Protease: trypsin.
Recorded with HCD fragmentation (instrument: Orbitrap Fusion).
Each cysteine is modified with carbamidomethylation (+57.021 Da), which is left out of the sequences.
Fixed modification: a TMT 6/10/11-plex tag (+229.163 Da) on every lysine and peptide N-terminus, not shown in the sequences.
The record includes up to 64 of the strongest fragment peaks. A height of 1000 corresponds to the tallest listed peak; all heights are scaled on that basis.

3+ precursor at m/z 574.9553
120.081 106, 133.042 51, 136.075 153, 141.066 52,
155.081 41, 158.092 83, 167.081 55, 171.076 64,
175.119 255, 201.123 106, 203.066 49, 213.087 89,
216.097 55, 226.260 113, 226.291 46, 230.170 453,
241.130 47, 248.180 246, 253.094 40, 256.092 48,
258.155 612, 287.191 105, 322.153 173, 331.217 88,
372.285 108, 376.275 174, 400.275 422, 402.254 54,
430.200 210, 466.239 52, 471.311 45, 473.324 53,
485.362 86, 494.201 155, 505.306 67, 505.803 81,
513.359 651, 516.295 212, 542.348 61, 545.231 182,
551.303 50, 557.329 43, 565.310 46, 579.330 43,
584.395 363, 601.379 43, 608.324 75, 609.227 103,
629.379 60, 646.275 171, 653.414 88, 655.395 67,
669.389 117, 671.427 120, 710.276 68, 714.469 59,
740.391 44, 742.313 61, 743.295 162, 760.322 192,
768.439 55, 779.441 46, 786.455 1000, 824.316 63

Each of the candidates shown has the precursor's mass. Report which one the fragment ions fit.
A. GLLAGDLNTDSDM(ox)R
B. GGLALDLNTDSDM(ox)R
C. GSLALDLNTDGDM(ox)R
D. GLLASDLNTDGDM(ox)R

Result: D, GLLASDLNTDGDM(ox)R.

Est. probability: 0.99
Ions assigned: 158.092 y1-17, 175.119 y1, 203.066 int(SD), 216.097 int(NT), 230.170 whole tag, 258.155 y2-64, 287.191 b1, 322.153 y2, 400.275 b2, 430.200 y4-64, 485.362 a3, 494.201 y4, 513.359 b3, 545.231 y5-64, 584.395 b4, 609.227 y5, 646.275 y6-64, 653.414 b5-18, 671.427 b5, 710.276 y6, 760.322 y7-64, 768.439 b6-18, 786.455 b6, 824.316 y7